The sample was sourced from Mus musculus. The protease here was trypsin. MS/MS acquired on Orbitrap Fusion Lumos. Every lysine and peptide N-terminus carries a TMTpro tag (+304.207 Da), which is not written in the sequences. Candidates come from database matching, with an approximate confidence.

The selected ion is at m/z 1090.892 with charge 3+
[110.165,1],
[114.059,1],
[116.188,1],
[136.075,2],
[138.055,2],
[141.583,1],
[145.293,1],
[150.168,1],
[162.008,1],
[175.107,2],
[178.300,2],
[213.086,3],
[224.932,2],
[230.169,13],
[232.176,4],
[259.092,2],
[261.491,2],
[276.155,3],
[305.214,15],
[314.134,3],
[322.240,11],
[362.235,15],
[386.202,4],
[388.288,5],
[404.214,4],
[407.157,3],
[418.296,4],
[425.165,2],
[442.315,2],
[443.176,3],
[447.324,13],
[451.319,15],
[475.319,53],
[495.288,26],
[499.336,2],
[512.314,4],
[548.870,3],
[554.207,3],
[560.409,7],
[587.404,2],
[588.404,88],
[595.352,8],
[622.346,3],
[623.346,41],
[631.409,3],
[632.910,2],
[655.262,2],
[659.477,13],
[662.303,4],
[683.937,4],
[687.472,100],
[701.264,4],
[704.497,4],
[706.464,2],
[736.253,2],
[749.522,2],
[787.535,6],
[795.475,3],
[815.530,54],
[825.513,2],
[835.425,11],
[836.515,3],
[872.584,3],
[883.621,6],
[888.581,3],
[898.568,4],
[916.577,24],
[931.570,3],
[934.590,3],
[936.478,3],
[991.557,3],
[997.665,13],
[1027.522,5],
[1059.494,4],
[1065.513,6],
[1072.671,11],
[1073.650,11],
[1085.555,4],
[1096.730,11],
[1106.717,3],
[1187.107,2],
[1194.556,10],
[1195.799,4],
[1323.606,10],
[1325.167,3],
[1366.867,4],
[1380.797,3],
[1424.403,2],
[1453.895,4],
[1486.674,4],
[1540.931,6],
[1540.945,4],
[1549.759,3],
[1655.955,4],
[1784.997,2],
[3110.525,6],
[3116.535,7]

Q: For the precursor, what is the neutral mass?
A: In daltons, 3269.654, from (m/z − 1.00728) × 3.

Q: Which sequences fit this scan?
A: W[+3.9949]QPDTEEEYEDSSGNVVNKK
Certainty: 0.90

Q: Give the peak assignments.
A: 623.346 b2; 495.288 b1; 451.319 y1; 305.214 cleaved tag; 997.665 y3; 835.425 b4; 1096.730 y4; 1323.606 b8; 1194.556 b7; 595.352 a2; 1540.931 y9; 883.621 y2; 1065.513 b6; 1655.955 y10; 683.937 y7^2+; 1453.895 y8; 701.264 int. PDTEEE; 1486.674 b9; 1366.867 y7; 1195.799 y5; 314.134 int. PDT; 936.478 b5; 548.870 y4^2+; 443.176 int. PDTE; 136.075 imm(Y); 1784.997 y11; 499.336 y3^2+; 442.315 y2^2+

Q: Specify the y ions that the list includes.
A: y1, y2, y3, y4, y5, y7, y8, y9, y10 and y11.

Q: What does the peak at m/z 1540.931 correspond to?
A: The signal at m/z 1540.931 is annotated y9: the last 9 residues (SSGNVVNKK), charge 1+.

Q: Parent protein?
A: Splicing factor 3A subunit 3 (Sf3a3, Q9D554), residues 471 to 490.

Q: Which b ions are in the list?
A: b1, b2, b4, b5, b6, b7, b8 and b9.